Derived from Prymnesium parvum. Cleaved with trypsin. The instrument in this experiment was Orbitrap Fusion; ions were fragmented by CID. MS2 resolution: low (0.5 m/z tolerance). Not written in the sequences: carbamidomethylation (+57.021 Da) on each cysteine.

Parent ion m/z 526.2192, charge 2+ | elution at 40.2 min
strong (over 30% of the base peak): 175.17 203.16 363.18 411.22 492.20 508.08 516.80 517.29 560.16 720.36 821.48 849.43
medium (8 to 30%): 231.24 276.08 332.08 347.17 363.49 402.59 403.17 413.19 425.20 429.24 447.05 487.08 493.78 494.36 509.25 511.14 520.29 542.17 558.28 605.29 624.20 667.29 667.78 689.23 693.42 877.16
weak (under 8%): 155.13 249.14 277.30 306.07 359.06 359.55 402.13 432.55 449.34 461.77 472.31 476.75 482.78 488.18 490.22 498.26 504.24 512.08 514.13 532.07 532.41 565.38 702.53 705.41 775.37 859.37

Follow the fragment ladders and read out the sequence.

A neutral mass of 1050.424 Da follows from the precursor at m/z 526.2192 with charge 2+.

Take water plus a proton (19.018) as the start and read the y series from the C-terminus:
y1 175.17: +156.15 = R
y2 306.07: +130.90 = M
y3 363.18: +57.11 = G
y4 492.20: +129.02 = E
y5 605.29: +113.09 = L/I
y6 720.36: +115.07 = D
y7 849.43: +129.07 = E
Spacing between the final y ion and MH+: 202.00 = possibly A + M, or D + S, or T + T (order not shown)

Series: b; read from: N-terminus; start: a proton (1.007):
b2 203.16: +202.15 = possibly A + M, or D + S, or T + T (order not shown)
b3 332.08: +128.92 = E
b4 447.05: +114.97 = D
b5 560.16: +113.11 = L/I
b6 689.23: +129.07 = E
Spacing between the final b ion and MH+ minus water: 344.19 = residues not identified by this step

From these steps alone: [202.15]EDLEGMR. L is written for L/I.

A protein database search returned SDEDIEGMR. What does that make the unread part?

202.15 Da is SD, whose residues add up to 202.059.
Whole peptide: calculated 1050.429 Da, measured 1050.424.

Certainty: 99%
Matched peaks: 175.17 -> y1; 203.16 -> b2; 306.07 -> y2; 332.08 -> b3; 363.18 -> y3; 425.20 -> y7++; 447.05 -> b4; 482.78 -> y8++; 492.20 -> y4; 517.29 -> p-H2O++; 542.17 -> b5-H2O; 560.16 -> b5; 605.29 -> y5; 689.23 -> b6; 720.36 -> y6; 849.43 -> y7; 859.37 -> b8-H2O